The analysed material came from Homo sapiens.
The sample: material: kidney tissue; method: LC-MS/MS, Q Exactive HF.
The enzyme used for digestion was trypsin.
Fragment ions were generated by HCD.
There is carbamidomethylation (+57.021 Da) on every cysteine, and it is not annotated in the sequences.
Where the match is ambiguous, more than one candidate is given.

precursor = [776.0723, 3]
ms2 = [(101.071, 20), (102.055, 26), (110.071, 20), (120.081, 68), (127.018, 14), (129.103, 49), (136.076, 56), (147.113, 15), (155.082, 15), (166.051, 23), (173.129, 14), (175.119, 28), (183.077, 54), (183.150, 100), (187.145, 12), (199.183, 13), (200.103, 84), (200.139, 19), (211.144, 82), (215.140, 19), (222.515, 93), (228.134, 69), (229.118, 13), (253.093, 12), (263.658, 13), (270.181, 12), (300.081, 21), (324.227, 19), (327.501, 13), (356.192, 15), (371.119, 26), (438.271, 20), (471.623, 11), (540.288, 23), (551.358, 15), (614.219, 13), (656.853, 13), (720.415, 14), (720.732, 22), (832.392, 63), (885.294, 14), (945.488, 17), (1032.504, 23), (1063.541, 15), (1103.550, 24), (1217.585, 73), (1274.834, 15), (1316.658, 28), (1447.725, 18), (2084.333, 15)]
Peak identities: y1 = 175.119, y4 = 540.288, y6 = 832.392, y7 = 945.488, y8 = 1032.504, y9 = 1103.550, y10 = 1217.585, y11 = 1316.658, y12 = 1447.725, y18^2 = 1063.541, b2 = 200.103, b2-17 = 183.077, internal PLI = 324.227, internal NLQ = 356.192, internal PLIN = 438.271, internal PLINL = 551.358, immonium Q = 101.071, immonium E = 102.055, immonium H = 110.071, immonium Y = 136.076
Peptide: AQPLINLQMVNASLYEHVER at M+1 (90%)
Modifications: none
Elemental formula: C102H165N29O31S
Calculated mass: 2324.1947 Da
Observed mass: 2325.195 Da (M+1 peak)
Residues whose order the peaks leave open: A1-Q2, P3-Q8, Y15-E16, H17-E19